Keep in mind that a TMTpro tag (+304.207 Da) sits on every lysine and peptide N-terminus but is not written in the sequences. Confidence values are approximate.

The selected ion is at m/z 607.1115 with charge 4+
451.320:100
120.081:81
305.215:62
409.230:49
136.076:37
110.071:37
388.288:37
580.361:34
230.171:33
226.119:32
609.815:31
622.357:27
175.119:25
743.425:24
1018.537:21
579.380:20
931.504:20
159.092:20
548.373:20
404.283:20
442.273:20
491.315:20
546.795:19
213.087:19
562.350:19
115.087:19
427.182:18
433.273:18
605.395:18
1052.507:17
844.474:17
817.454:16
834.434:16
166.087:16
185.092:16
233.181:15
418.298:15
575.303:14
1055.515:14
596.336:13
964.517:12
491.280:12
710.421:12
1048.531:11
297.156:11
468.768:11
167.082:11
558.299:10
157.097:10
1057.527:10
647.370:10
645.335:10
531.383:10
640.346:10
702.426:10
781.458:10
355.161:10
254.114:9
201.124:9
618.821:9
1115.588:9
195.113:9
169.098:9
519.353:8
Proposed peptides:
1) VSMPDVDLNLKGPK [99%]
Theoretical neutral mass: 2424.4232 Da; Mass error: -2.6 ppm; Intensity explained: 23%; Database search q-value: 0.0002; From protein: Neuroblast differentiation-associated protein AHNAK (AHNAK, Q09666); Location: 1781-1794; Taxon: Homo sapiens; Measured neutral mass: 2424.417 Da; Order taken from the database: P4-D5, V6-D7, L8-L10
Peaks accounted for: whole tag (305.215), b1 (404.283), y1 (451.320), b2 (491.315), y4^2 (519.353), y2 (548.373), y3 (605.395), b3 (622.357), b5 (834.434), b7 (1048.531)

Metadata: The sample derives from Homo sapiens. The sample: strain: LNCaP; material: nuclear lysate. Digestion of the proteins employed trypsin. Acquisition: HCD on Orbitrap Exploris 480.